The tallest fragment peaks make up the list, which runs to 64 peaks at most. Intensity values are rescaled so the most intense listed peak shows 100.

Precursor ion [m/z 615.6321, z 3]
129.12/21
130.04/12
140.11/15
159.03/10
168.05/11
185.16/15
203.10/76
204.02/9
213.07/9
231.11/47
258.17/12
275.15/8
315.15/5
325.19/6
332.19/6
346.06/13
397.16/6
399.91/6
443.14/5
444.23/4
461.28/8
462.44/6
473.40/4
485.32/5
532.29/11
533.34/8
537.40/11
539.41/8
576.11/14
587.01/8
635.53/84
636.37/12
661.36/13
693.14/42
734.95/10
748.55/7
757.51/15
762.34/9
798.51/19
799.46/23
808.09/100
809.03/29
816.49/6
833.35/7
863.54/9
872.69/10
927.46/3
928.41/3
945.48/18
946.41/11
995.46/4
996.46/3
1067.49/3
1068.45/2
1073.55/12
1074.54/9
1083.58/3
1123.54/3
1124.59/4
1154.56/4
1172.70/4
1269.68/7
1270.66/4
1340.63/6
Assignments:
808.09	y13^2
635.53	y10^2
203.10	a2
231.11	b2
693.14	y11^2 or b12^2
129.12	y1-H2O
798.51	y6
945.48	y7
757.51	y12^2
576.11	b5 or y14-H2O^3
661.36	y5
258.17	y2-NH3
1073.55	y8
537.40	y8^2
946.41	y7 isotope
532.29	y4
872.69	y14^2
159.03	imm(W)
1074.54	y8 isotope
213.07	b2-H2O
863.54	y14-H2O^2
461.28	y3
275.15	y2
587.01	y9^2
1269.68	y10
748.55	y12-H2O^2
399.91	y6^2
332.19	b3
443.14	b4-H2O
1270.66	y10 isotope
1172.70	y9
473.40	y7^2
928.41	y7-NH3
927.46	y7-H2O
Best hit: TETEDPVKFHEAWQK, secure
Modified residues: none
Precursor error: +0.2 ppm
Intensity explained: 71%
Backbone bonds with an ion: 12 of 14
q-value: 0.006
Protein's organism: Homo sapiens
Precursor neutral mass: 1843.874 Da
Cleavage: one end was not made by the enzyme

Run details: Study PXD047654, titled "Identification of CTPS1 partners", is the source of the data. Organism of origin: Homo sapiens. Proteolysis: trypsin. For these measurements the instrument was Orbitrap Fusion and fragmentation was done by HCD. Fragment tolerance: 0.5 m/z.